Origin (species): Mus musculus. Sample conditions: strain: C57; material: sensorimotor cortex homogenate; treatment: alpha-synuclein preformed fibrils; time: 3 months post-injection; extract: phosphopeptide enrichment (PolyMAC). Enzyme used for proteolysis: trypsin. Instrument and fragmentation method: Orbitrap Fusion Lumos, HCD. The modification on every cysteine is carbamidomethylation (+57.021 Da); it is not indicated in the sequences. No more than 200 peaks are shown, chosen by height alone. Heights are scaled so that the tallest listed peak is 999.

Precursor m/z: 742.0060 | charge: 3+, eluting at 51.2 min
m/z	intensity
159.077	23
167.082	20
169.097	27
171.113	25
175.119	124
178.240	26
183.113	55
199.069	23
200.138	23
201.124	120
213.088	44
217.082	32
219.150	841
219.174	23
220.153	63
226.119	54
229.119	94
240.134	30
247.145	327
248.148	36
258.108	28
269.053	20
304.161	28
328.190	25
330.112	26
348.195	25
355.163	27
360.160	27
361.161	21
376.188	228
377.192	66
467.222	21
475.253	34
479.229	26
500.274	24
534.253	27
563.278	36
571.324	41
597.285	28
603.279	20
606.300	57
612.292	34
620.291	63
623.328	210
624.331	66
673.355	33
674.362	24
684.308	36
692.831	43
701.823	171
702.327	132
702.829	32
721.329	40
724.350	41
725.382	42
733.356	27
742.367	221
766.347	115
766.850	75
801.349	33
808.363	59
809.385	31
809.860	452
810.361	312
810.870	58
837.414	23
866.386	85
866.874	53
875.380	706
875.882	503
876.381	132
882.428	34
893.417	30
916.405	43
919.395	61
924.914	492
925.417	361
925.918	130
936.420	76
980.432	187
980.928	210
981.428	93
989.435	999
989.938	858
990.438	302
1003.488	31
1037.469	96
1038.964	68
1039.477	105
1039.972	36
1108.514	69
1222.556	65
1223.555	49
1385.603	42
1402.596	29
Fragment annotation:
| m/z | ion |
|---|---|
| 989.435 | y_16++ |
| 989.938 | y_16++ M+1 |
| 219.150 | a_2 |
| 875.380 | y_14++ |
| 875.882 | y_14++ M+1 |
| 924.914 | y_15++ |
| 809.860 | y_13++ |
| 925.417 | y_15++ M+1 |
| 247.145 | b_2 |
| 810.361 | y_13++ M+1 |
| 990.438 | y_16++ M+2 |
| 376.188 | b_3 |
| 623.328 | y_4 |
| 980.928 | y_16-H2O++ M+1 |
| 980.432 | y_16-H2O++ |
| 701.823 | y_11++ |
| 702.327 | y_11++ M+1 |
| 876.381 | y_14++ M+2 |
| 925.918 | y_15++ M+2 |
| 175.119 | y_1 |
| 201.124 | int(VE-CO) |
| 766.347 | y_12++ |
| 1037.469 | y_8-NH3 |
| 229.119 | int(VE) |
| 981.428 | y_16-H2O++ M+2 |
| 936.420 | y_7-NH3 |
| 766.850 | y_12++ M+1 |
| 1108.514 | y_9-NH3 |
| 1038.964 | y_17++ |
| 377.192 | b_3 M+1 |
| 624.331 | y_4 M+1 |
| 1222.556 | y_10-NH3 |
| 220.153 | a_2 M+1 |
| 620.291 | y_10++ |
| 808.363 | y_6-NH3 |
| 810.870 | y_13++ M+2 |
| 606.300 | b_5 |
| 866.874 | y_14-NH3++ |
| 1223.555 | y_10-NH3 M+1 |
| 916.405 | y_15-NH3++ |
| 1385.603 | y_11-NH3 |
| 721.329 | y_5-NH3 |
| 248.148 | b_2 M+1 |
| 475.253 | b_4 |
| 801.349 | y_13-NH3++ |
| 217.082 | int(SE) |
| 702.829 | y_11++ M+2 |
| 304.161 | y_2 |
| 360.160 | int(EVM) |
| 328.190 | int(VEV) |
| 348.195 | a_3 |
Ranking:
- FVEVMSEYNATQSDYRER	near certain, 99%
Molecular formula: C95H142N26O34S
Calculated monoisotopic mass: 2222.9902 Da
Mass error: +2.7 ppm
Intensity explained: 85%
Cleavages seen: 11 of 17
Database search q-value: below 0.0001
Organism: Mus musculus
Measured neutral mass: 2222.996 Da
Order taken from the database: N9-D14, Y15-R16